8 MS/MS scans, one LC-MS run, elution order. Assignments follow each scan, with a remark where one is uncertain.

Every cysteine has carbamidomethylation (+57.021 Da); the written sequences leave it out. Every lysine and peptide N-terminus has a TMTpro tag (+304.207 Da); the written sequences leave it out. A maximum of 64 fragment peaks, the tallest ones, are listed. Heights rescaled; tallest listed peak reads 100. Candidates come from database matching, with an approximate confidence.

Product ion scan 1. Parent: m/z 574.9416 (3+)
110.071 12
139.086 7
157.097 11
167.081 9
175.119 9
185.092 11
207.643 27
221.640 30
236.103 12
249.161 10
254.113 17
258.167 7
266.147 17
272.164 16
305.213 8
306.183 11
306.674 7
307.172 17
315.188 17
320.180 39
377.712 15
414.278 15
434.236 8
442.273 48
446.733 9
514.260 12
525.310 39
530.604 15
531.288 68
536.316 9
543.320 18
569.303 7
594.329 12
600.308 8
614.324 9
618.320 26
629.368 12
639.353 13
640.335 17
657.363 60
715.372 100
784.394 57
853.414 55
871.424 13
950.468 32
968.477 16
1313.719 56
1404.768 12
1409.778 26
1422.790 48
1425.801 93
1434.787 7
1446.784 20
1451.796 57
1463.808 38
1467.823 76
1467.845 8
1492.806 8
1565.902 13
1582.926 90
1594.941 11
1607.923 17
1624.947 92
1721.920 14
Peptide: HTNPSS[+79.9663]PSPGTRT
Confidence in the match: good, 90%
Alternatives: HTNPS[+79.9663]SPSPGTRT, speculative, 5%
Chemical formula: C62[13C]7H113N20[15N]2O27P
Monoisotopic mass: 1721.8059 Da
Cleavages seen: 8 of 12
Taxon: Rattus norvegicus
Order not shown by the fragments: S5-S6, G10-T13
Marked peaks (top candidate): immonium H (110.071); b1²⁺ (221.640); y5²⁺ (266.147); b2²⁺ (272.164); intact tag (305.213); b3-H2O²⁺ (320.180); b4²⁺ (377.712); a1 (414.278); y4 (434.236); b1 (442.273); y5-NH3 (514.260); b2-H2O (525.310); y5 (531.288); b2 (543.320); y6-H2O (600.308); y6 (618.320); a3 (629.368); b3-H2O (639.353); b3-NH3 (640.335); b3 (657.363); y7 (715.372); y8-H3PO4 (784.394); y9-H3PO4 (871.424); y10-H3PO4 (968.477)

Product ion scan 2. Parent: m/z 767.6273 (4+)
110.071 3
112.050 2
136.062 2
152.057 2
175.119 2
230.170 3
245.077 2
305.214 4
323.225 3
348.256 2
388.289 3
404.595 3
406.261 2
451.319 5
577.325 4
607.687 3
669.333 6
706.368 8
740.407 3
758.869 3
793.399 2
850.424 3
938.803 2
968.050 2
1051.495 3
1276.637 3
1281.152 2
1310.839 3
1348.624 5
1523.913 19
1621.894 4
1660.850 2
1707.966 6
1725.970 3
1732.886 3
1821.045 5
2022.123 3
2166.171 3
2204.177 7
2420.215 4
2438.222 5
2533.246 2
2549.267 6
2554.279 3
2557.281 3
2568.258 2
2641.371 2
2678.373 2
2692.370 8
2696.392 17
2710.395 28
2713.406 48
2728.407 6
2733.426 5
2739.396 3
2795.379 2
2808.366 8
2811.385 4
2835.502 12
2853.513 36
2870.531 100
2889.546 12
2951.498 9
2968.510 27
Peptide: TGNESGSNLS[+79.9663]DS[+79.9663]GSVKRGDK
Confidence in the match: speculative, 25%
Alternatives: TGNESGSNLS[+79.9663]DSGS[+79.9663]VKRGDK, speculative, 25%; TGNESGS[+79.9663]NLSDSGS[+79.9663]VKRGDK, speculative, 20%; TGNESGS[+79.9663]NLSDS[+79.9663]GSVKRGDK, speculative, 20%
Taxon: Rattus norvegicus
Marked peaks (top candidate): intact tag (305.214); y5³⁺ (404.595); b1 (406.261); y1 (451.319); b3 (577.325); b4 (706.368); b5 (793.399); b6 (850.424); b8 (1051.495); y6 (1310.839); b11-H3PO4 (1348.624); y9-H3PO4 (1523.913); y9 (1621.894)

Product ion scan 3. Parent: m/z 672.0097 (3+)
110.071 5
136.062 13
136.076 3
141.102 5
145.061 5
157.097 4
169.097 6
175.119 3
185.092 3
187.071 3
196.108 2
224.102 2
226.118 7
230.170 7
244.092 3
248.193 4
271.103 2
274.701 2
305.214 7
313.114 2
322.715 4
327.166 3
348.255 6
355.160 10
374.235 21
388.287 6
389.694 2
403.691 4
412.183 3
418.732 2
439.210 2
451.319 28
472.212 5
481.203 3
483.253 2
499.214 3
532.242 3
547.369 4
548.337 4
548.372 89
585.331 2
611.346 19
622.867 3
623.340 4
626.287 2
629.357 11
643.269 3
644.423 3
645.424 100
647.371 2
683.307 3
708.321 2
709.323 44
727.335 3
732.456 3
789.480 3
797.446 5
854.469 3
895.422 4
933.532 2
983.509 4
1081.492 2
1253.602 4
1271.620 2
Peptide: S[+79.9663]PGTPAGEGSGSPPK
Confidence in the match: firm, 99%
Chemical formula: C71[13C]14H139N18[15N]4O31P
Monoisotopic mass: 2013.0065 Da
Cleavages seen: 10 of 14
Taxon: Rattus norvegicus
Order not shown by the fragments: P2-G3, P5-A6, G7-E8, G9-S10
Marked peaks: internal-PA-CO (141.102); internal-GS (145.061); internal-SP-CO (157.097); internal-PA (169.097); internal-SP (185.092); internal-GE (187.071); internal-PAG (226.118); internal-GEG (244.092); intact tag (305.214); internal-GTPA (327.166); internal-PAGE (355.160); internal-PAGEG (412.183); y1 (451.319); b1 (472.212); internal-PAGEGS (499.214); y2 (548.372); b3 (626.287); b4-H3PO4 (629.357); y3 (645.424); b4-H2O (709.323); b4 (727.335); y4 (732.456); y5 (789.480); b6-H3PO4 (797.446); b7-H3PO4 (854.469); b6 (895.422); y7 (933.532); b8-H3PO4 (983.509); b8 (1081.492); b12-H3PO4 (1271.620)

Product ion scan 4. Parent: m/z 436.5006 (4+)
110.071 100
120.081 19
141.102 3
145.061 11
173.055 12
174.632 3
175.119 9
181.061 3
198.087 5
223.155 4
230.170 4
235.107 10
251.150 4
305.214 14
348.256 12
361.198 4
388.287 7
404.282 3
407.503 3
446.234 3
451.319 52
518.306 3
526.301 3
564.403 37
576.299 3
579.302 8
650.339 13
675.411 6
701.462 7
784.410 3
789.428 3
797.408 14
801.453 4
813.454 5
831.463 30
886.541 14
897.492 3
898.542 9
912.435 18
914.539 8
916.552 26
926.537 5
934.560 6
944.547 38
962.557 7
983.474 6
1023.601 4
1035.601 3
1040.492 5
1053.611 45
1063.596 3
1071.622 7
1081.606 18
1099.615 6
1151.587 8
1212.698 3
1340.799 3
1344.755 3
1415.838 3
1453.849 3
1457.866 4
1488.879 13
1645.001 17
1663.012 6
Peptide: VRDSS[+79.9663]LHLK
Confidence in the match: tentative, 55%
Alternatives: VRDS[+79.9663]SLHLK, tentative, 45%
Taxon: Rattus norvegicus
Marked peaks (top candidate): immonium H (110.071); internal-LH-CO (223.155); internal-LH (251.150); intact tag (305.214); b1 (404.282); y1 (451.319); y2 (564.403); b3 (675.411); y3 (701.462); b5-H3PO4 (831.463); b6-H3PO4 (944.547); b7-H3PO4 (1081.606)

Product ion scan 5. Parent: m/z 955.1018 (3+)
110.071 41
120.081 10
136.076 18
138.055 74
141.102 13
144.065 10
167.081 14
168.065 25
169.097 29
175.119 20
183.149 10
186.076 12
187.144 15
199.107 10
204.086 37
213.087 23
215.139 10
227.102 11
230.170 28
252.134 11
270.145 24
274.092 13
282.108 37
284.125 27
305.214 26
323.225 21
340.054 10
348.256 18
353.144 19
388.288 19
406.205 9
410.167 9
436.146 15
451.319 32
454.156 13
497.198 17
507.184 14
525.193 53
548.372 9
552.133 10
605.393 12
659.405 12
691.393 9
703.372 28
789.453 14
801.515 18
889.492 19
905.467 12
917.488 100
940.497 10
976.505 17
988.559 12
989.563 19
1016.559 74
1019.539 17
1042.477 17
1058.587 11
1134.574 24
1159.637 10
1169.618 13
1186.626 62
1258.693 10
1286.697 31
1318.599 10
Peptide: AES[+79.9663]TS[+79.9663]SISSTNSLSAATTPTVGSSR
Confidence in the match: speculative, 15%
Alternatives: AES[+79.9663]TSS[+79.9663]ISSTNSLSAATTPTVGSSR, speculative, 15%; AESTS[+79.9663]S[+79.9663]ISSTNSLSAATTPTVGSSR, speculative, 10%; AEST[+79.9663]S[+79.9663]SISSTNSLSAATTPTVGSSR, speculative, 10%
Marked peaks (top candidate): y1 (175.119); intact tag (305.214); a1 (348.256); y4 (406.205); y7 (703.372); y9 (905.467); y10 (976.505); b7-H3PO4 (1042.477); y12 (1134.574)

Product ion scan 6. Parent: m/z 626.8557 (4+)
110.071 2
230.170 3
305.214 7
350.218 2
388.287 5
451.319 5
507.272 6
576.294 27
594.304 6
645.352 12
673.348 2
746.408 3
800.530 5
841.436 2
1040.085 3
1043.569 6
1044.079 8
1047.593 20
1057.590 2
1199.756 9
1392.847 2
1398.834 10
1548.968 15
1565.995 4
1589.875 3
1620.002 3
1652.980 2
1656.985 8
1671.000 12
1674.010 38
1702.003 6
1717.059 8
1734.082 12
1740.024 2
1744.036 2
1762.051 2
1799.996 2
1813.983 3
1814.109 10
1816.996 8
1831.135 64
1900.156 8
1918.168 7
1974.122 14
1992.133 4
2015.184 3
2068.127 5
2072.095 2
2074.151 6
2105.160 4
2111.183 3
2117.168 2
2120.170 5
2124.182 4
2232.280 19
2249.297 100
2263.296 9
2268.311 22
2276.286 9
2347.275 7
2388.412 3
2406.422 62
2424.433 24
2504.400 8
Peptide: SDS[+79.9663]PPAPLRPWVPLRK
Confidence in the match: firm, 98%
Chemical formula: C100[13C]14H185N26[15N]4O30P
Monoisotopic mass: 2503.3962 Da
Cleavages seen: 6 of 15
Taxon: Rattus norvegicus
Order not shown by the fragments: S1-D2, P5-A6, P7-R9, P10-R15
Marked peaks: intact tag (305.214); y1 (451.319); b2 (507.272); b3-H3PO4 (576.294); b4-H3PO4 (673.348); y4-NH3 (800.530); b6-H3PO4 (841.436); y7 (1199.756); y10-NH3 (1548.968); y10 (1565.995); b12-H3PO4 (1589.875); y11-NH3 (1620.002); y12-NH3 (1717.059); y12 (1734.082); b14-H3PO4 (1799.996); y13-NH3 (1814.109); y13 (1831.135); y14-H3PO4 (1900.156); y15-H3PO4 (2015.184); p (2504.400)

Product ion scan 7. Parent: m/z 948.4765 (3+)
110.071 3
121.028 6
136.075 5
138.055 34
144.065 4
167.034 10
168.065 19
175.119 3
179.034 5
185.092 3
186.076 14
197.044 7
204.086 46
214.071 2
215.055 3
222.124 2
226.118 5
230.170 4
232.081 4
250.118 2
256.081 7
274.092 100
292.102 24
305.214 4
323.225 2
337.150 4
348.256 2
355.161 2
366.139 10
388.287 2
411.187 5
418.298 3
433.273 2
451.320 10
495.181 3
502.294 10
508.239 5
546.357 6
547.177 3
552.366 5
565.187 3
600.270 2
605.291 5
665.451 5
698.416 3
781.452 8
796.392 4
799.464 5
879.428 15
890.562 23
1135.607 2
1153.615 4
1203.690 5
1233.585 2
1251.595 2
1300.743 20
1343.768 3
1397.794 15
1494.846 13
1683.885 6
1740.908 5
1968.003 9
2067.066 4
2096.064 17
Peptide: GAS[+79.9663]PVTPSST[+79.9663]PPPPTDPQLTK
Confidence in the match: speculative, 35%
Alternatives: GAS[+79.9663]PVTPS[+79.9663]STPPPPTDPQLTK, speculative, 25%; GAS[+79.9663]PVTPSS[+79.9663]TPPPPTDPQLTK, speculative, 25%; GAS[+79.9663]PVT[+79.9663]PSSTPPPPTDPQLTK, speculative, 10%
Taxon: Rattus norvegicus
Marked peaks (top candidate): intact tag (305.214); internal-PPTD (411.187); b2 (433.273); y1 (451.320); b3-H3PO4 (502.294); internal-PPPTD (508.239); y2 (552.366); b3 (600.270); internal-PPPPTD (605.291); y3 (665.451); b5-H3PO4 (698.416); b5 (796.392); b6-H3PO4 (799.464); b6-H2O (879.428); y5 (890.562); y8 (1203.690); b10-H3PO4 (1251.595); y9 (1300.743); y10 (1397.794); y11 (1494.846)

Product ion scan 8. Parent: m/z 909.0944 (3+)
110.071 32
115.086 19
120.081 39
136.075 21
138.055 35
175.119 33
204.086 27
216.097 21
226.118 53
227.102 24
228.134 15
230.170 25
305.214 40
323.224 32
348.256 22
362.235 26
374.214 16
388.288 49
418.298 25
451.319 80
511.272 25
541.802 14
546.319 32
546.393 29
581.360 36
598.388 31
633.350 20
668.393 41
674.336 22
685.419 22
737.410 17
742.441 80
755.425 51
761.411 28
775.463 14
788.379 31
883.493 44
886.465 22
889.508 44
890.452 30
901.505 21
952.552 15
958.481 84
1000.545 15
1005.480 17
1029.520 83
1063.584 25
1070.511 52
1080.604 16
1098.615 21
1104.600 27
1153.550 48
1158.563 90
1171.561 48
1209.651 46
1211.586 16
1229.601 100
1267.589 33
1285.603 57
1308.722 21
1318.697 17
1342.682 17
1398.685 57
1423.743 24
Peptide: LYSSMS[+79.9663]DTNLAEAGLNYHAQR
Confidence in the match: good, 90%
Alternatives: LYSSMSDT[+79.9663]NLAEAGLNYHAQR, speculative, 10%
Chemical formula: C107[13C]7H179N30[15N]2O41PS
Monoisotopic mass: 2724.2539 Da
Cleavages seen: 15 of 20
Taxon: Rattus norvegicus
Order not shown by the fragments: S6-N9, G14-L15, A19-Q20
Marked peaks (top candidate): immonium H (110.071); immonium Y (136.075); y1 (175.119); internal-TN (216.097); internal-NL (228.134); intact tag (305.214); y3 (374.214); b1 (418.298); y4 (511.272); b2 (581.360); b3 (668.393); y5 (674.336); b4-H2O (737.410); b4 (755.425); y6 (788.379); b5 (886.465); y8 (958.481); y9 (1029.520); b7-H3PO4 (1070.511); y10 (1158.563); b8-H3PO4 (1171.561); y11-H2O (1211.586); y11 (1229.601); b9-H3PO4 (1285.603); y12 (1342.682); b10-H3PO4 (1398.685)

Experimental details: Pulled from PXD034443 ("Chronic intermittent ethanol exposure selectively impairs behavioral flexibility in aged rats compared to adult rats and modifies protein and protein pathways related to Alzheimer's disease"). Biological source: Rattus norvegicus. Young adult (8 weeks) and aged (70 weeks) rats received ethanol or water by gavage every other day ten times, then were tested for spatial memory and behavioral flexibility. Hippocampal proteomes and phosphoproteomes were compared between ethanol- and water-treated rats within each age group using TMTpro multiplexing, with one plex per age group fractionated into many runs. Experimental condition: material: hippocampus; time: aged (70 weeks old at start); extract: phosphopeptide enrichment; tmt mix: ethanol gavage and water gavage rats; fraction: 4. Peptides were produced with trypsin as the protease. MS/MS acquired on Q Exactive HF.